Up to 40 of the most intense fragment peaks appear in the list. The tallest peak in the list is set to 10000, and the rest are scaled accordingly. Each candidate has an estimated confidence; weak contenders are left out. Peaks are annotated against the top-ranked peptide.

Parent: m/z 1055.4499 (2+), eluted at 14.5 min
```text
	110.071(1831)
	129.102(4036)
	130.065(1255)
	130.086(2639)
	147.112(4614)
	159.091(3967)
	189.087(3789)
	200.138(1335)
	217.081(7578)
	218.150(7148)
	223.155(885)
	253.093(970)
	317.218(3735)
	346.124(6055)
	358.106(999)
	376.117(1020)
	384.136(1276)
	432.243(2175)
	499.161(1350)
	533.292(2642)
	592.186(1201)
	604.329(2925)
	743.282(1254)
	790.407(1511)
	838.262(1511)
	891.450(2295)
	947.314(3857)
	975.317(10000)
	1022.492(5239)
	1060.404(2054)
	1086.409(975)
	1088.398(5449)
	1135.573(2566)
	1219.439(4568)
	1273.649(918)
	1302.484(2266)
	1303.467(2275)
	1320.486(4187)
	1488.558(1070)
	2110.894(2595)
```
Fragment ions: 147.112 y1 +K, 218.150 y2 +A, 317.218 y3 +V, 432.243 y4 +D, 533.292 y5 +T, 604.329 y6 +A, 790.407 y7 +W, 891.450 y8 +T, 1022.492 y9 +M, 1135.573 y10 +I, 217.081 b2 +SE, 346.124 b3 +E, 592.186 b5 +MD, 838.262 b7 +MD, 975.317 b8 +H, 1088.398 b9 +I, 1219.439 b10 +M, 1320.486 b11 +T, 129.102 y1-H2O, 130.086 y1-NH3, 200.138 y2-H2O, 1302.484 b11-H2O, 1488.558 b12-H2O, 189.087 a2, 947.314 a8, 1060.404 a9, 253.093 int(DH), 358.106 int(EMD-H2O), 376.117 int(EMD), 384.136 int(MDH), 499.161 int(DMDH), 110.071 immonium H, 159.091 immonium W
Likeliest peptide: SEEMDMDHIMTWATDVAK, probability 99%
Mods: none | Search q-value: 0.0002 | Observed mass: 2108.885 Da | Residues whose order the peaks leave open: S1-E2, M4-D5, M6-D7

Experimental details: The sample: material: cells. Protein cleavage by trypsin. Acquired on Orbitrap Fusion Lumos.